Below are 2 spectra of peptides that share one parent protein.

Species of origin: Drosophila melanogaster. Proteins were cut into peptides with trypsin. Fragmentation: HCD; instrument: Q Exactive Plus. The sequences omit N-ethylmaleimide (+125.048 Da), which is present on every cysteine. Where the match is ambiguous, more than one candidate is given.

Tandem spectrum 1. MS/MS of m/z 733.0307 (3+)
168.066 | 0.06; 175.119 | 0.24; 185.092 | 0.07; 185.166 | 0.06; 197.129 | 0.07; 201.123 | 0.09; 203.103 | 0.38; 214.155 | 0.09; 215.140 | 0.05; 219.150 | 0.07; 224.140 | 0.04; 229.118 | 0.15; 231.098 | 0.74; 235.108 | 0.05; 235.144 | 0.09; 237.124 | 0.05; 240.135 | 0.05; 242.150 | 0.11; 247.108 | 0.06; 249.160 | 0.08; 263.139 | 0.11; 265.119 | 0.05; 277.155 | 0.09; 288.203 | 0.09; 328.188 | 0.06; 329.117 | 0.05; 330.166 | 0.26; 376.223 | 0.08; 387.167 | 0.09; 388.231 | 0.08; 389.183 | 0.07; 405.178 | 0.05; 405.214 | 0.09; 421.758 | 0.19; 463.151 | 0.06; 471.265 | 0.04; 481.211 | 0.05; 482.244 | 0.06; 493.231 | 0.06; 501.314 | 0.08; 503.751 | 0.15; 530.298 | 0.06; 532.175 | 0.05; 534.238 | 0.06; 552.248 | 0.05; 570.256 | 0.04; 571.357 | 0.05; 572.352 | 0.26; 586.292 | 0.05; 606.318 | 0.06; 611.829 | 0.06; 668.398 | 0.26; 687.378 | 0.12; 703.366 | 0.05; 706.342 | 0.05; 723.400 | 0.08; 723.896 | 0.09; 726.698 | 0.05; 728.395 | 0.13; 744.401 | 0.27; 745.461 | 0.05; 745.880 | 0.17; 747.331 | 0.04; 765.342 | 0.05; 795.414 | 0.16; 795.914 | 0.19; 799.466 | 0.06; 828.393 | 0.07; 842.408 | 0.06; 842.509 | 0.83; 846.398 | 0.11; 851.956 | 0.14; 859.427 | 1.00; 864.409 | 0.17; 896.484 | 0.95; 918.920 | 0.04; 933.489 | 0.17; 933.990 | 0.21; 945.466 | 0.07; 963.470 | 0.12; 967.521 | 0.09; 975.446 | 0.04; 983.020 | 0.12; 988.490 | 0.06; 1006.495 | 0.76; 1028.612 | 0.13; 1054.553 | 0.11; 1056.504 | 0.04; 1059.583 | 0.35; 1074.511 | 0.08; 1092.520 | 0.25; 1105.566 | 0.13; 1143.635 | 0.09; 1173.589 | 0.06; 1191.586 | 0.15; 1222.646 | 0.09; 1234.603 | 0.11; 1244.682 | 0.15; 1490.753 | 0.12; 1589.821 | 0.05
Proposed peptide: EKDFSGTVVEVFN[Deamidated]GDAINVR
Certainty: 0.99
Explained peaks: y8 859.43; y9 1006.50; y7 744.40; y5 572.35; b10 1092.52; y1 175.12; y15(2+) 795.91; b8 864.41; y9(2+) 503.75; b11 1191.59; y10 1105.57; y6 687.38; b9 963.47; b8-H2O 846.40; y11 1234.60; b10-H2O 1074.51; y3 388.23; y4 501.31; b9-H2O 945.47; b9(2+) 482.24; y9-H2O 988.49; b11-H2O 1173.59; int. VVE 328.19; y8-NH3 842.41; b7 765.34; b2-H2O 240.14; b7-H2O 747.33

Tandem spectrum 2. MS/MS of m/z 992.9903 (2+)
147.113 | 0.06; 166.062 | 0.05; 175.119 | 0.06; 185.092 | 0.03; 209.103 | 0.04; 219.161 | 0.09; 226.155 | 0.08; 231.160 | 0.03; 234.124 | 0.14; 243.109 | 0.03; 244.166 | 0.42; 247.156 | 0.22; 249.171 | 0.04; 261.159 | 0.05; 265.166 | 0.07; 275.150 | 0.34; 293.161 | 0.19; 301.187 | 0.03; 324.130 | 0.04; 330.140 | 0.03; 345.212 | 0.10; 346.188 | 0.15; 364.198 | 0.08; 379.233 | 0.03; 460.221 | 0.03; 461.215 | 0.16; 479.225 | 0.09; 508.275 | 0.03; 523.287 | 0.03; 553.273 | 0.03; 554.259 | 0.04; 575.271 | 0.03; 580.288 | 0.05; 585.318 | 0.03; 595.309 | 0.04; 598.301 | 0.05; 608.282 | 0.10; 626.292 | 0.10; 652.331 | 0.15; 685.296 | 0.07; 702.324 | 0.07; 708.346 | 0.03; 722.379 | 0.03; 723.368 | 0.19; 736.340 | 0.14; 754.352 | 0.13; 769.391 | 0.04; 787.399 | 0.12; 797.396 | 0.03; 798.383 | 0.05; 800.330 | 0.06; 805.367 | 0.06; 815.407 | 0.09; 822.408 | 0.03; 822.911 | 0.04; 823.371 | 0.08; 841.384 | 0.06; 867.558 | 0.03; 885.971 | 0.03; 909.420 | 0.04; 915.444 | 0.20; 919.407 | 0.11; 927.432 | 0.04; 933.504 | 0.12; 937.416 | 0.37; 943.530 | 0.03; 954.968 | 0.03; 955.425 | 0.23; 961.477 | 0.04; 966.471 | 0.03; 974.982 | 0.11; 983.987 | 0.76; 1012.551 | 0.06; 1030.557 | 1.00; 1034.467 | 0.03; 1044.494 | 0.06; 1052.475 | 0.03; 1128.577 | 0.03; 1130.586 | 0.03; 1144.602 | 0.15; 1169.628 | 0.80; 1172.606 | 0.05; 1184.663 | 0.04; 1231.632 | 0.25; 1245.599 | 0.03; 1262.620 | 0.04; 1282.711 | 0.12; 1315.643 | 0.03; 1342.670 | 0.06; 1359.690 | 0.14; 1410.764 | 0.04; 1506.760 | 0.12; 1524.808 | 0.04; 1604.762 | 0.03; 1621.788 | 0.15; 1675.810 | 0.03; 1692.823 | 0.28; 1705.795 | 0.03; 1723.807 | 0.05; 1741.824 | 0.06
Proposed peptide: [Acetyl]-LHADFQSNPPIAGSYTPK
Certainty: 0.85
Explained peaks: y10 1030.56; precursor-H2O(2+) 983.99; y2 244.17; b8-H2O 937.42; b2-H2O 275.15; y16 1692.82; y12 1231.63; b8 955.43; y17(2+) 915.44; y7 723.37; b2 293.16; b4-H2O 461.22; b3-H2O 346.19; y6 652.33; y15 1621.79; y11 1144.60; y13 1359.69; b6-H2O 736.34; b6 754.35; y9 933.50; y14 1506.76; y3 345.21; b5-H2O 608.28; b5 626.29; b4 479.23; b7-H2O 823.37; y2-H2O 226.16; b3 364.20; a2 265.17; y1 147.11; y13-NH3 1342.67; b16 1741.82; b7 841.38; y10-H2O 1012.55; a5 598.30; b16-H2O 1723.81; y5 595.31; int. HAD 324.13; int. HA 209.10; b11 1262.62; a8 927.43; int. QSN 330.14; int. PPIAGS 523.29; b12-H2O 1315.64; b11-NH3 1245.60; y16-NH3 1675.81; y15-NH3 1604.76; y4 508.28; b9-H2O 1034.47; int. PPIA 379.23; b10(2+) 575.27; b9 1052.48

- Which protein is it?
  Staphylococcal nuclease domain-containing protein 1 (Tudor-SN, Q9W0S7).

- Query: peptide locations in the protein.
  EKDFSGTVVEVFNGDAINVR (345-364), LHADFQSNPPIAGSYTPK (734-751).

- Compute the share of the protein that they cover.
  Coverage by residue: 38 of 926 (4%).